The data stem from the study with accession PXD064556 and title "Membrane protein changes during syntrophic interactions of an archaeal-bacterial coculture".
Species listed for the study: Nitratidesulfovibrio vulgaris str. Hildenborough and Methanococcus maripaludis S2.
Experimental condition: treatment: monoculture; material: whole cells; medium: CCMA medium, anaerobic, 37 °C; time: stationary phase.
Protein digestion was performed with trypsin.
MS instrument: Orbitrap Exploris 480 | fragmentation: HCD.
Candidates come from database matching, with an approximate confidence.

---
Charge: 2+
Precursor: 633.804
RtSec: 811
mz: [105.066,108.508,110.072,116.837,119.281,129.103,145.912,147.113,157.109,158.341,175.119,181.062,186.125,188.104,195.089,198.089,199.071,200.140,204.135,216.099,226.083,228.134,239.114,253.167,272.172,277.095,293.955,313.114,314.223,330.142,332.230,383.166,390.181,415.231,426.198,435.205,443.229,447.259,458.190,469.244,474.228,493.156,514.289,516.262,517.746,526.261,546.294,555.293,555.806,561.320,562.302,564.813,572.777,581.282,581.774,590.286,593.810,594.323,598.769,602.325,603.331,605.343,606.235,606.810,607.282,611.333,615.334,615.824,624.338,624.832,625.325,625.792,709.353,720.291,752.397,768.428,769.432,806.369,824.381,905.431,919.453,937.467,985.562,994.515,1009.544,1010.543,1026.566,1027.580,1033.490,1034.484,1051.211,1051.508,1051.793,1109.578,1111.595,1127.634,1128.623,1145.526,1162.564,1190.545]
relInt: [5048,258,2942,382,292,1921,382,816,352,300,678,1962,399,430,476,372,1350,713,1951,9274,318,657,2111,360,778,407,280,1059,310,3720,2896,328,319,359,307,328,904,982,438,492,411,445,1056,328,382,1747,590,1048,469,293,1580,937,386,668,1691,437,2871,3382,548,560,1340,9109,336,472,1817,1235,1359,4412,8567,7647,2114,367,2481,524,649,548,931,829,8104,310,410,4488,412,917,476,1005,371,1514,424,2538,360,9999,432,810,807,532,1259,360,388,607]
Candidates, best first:
* SQNLDDFDKGK - secure
Modifications: none; Calculated monoisotopic mass: 1265.5888 Da; Share of listed intensity explained: 45%; Bond coverage: 10 of 10; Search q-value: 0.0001; Organism: Methanococcus maripaludis; Neutral mass: 1265.593 Da
Peak identities:
129.103 y1-H2O
147.113 y1
186.125 y2-H2O
188.104 a2
198.089 b2-H2O
199.071 b2-NH3
200.140 int NL-CO
204.135 y2
216.099 b2
228.134 int NL
313.114 b3-NH3
330.142 b3
332.230 y3
415.231 a4
426.198 b4-NH3
443.229 b4
447.259 y4
458.190 int NLDD
493.156 int DDFD
517.746 y9-NH3 2+
526.261 y9 2+
581.282 y10-H2O 2+
581.774 y10-NH3 2+
590.286 y10 2+
594.323 y5
709.353 y6
806.369 y7-H2O
824.381 y7
919.453 y8-H2O
937.467 y8
1033.490 y9-H2O
1034.484 y9-NH3
1051.508 y9